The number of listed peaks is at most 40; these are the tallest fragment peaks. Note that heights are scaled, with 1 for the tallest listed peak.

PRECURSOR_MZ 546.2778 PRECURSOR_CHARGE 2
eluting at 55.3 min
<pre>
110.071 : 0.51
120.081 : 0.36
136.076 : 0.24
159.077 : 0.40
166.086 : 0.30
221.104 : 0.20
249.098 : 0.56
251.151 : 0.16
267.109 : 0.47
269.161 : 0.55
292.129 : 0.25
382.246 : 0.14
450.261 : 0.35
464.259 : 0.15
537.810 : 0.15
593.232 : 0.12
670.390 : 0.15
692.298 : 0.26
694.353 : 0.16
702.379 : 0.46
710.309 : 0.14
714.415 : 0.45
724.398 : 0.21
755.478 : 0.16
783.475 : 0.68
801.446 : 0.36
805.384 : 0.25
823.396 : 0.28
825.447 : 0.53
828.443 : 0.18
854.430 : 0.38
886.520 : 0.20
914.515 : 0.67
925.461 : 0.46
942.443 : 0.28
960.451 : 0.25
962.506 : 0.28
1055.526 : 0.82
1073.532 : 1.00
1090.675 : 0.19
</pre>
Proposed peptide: EHTDQVLHL (99%)
Calculated mass: 1090.5407 Da
Backbone bonds with an ion: 6 of 8
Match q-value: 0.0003
From protein: F-box/WD repeat-containing protein 5 (FBXW5, Q969U6)
Organism: Homo sapiens
Measured neutral mass: 1090.541 Da
Order not shown by the fragments: D4-V6
Annotated peaks:
immonium H: 110.071
b2-H2O: 249.098
y2-H2O: 251.151
b2: 267.109
y2: 269.161
y3: 382.246
b5-H2O: 593.232
b6-H2O: 692.298
b6: 710.309
y6: 724.398
b7-H2O: 805.384
b7: 823.396
y7: 825.447
b8-H2O: 942.443
b8: 960.451
y8: 962.506

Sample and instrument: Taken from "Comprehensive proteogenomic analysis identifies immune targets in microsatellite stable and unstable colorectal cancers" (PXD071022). The sample under study is from Homo sapiens. Experimental condition: material: primary tumor tissue (colon); clinical group: colorectal adenocarcinoma; extract: HLA class I peptides (W6/32 immunoprecipitation). No enzymatic digestion preceded the measurement of these peptides. Instrument for these spectra: Orbitrap Ascend.